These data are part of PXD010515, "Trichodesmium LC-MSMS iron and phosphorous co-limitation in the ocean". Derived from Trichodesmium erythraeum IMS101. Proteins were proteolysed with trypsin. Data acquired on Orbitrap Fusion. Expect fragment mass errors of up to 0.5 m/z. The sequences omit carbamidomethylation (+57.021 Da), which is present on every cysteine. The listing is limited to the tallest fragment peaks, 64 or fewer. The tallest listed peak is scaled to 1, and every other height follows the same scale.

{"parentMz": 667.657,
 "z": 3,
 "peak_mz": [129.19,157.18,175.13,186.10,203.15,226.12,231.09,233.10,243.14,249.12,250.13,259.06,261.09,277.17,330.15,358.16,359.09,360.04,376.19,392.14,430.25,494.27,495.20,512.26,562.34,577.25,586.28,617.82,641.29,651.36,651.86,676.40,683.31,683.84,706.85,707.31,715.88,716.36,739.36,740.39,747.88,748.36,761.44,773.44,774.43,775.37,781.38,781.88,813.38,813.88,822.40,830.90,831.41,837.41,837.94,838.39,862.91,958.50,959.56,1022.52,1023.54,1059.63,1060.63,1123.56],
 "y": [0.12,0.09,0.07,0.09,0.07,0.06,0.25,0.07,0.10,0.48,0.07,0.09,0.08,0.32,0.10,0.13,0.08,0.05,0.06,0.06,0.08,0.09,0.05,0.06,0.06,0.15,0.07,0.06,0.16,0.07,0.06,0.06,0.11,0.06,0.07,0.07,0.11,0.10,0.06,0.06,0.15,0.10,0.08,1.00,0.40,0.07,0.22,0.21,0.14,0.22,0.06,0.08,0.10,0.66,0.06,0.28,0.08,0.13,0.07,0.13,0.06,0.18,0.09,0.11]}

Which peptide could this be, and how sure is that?
EFVMENQTGKPVFTAM[Oxidation]R (high, 99%)

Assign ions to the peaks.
[(157.18, "y1-18"), (175.13, "y1"), (249.12, "a2"), (259.06, "b2-18"), (277.17, "b2"), (358.16, "b3-18"), (494.27, "y4"), (512.26, "y9^2"), (562.34, "y10^2"), (641.29, "y5"), (683.31, "y12^2"), (740.39, "y6"), (747.88, "y13^2"), (813.88, "y14^2"), (831.41, "b15-18^2"), (837.41, "y7"), (862.91, "y15^2"), (1022.52, "y9"), (1023.54, "y9 M+1"), (1123.56, "y10")]

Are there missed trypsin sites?
No, none.

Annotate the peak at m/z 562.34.
The ion observed at m/z 562.34 is y10^2. It represents the last 10 residues (TGKPVFTAMR), charge 2+.